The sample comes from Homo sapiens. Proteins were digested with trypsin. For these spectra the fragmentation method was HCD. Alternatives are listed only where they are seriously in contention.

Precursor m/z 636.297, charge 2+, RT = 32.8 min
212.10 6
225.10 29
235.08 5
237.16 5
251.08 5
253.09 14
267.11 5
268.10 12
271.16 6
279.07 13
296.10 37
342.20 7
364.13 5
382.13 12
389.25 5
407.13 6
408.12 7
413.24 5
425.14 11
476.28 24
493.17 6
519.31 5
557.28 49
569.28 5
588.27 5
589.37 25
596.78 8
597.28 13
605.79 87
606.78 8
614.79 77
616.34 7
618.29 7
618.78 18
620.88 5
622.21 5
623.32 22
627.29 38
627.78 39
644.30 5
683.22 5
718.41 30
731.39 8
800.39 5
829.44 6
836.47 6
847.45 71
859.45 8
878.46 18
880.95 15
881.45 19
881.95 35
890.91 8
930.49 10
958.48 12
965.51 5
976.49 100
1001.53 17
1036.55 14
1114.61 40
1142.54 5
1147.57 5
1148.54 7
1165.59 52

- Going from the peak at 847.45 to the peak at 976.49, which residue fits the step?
  gap=129.04; residue=glutamate (E); residue mass=129.04

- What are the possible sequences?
  - [+43.0058]-N[+0.9840]HEEEISTLR: 0.99

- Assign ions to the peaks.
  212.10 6 unknown
225.10 29 unknown
235.08 5 unknown
237.16 5 unknown
251.08 5 unknown
253.09 14 unknown
267.11 5 internal HE
268.10 12 a(2)
271.16 6 unknown
279.07 13 b(2)-NH3
296.10 37 b(2)
342.20 7 unknown
364.13 5 unknown
382.13 12 unknown
389.25 5 y(3)
407.13 6 b(3)-H2O
408.12 7 b(3)-NH3
413.24 5 unknown
425.14 11 b(3)
476.28 24 y(4)
493.17 6 unknown
519.31 5 unknown
557.28 49 y(9)++
569.28 5 unknown
588.27 5 unknown
589.37 25 y(5)
596.78 8 unknown
597.28 13 unknown
605.79 87 unknown
606.78 8 unknown
614.79 77 unknown
616.34 7 unknown
618.29 7 unknown
618.78 18 unknown
620.88 5 unknown
622.21 5 unknown
623.32 22 unknown
627.29 38 prec-H2O++
627.78 39 prec-NH3++
644.30 5 unknown
683.22 5 b(5)
718.41 30 y(6)
731.39 8 unknown
800.39 5 unknown
829.44 6 y(7)-H2O
836.47 6 unknown
847.45 71 y(7)
859.45 8 unknown
878.46 18 unknown
880.95 15 unknown
881.45 19 unknown
881.95 35 unknown
890.91 8 unknown
930.49 10 unknown
958.48 12 y(8)-H2O
965.51 5 unknown
976.49 100 y(8)
1001.53 17 unknown
1036.55 14 unknown
1114.61 40 unknown
1142.54 5 unknown
1147.57 5 unknown
1148.54 7 unknown
1165.59 52 unknown

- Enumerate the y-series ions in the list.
  y3, y4, y5, y6, y7, y8 and y9.

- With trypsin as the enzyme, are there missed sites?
  No missed sites.

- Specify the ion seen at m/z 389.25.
  m/z 389.25 is assigned as y(3), that is, the last 3 residues (TLR), charge 1+.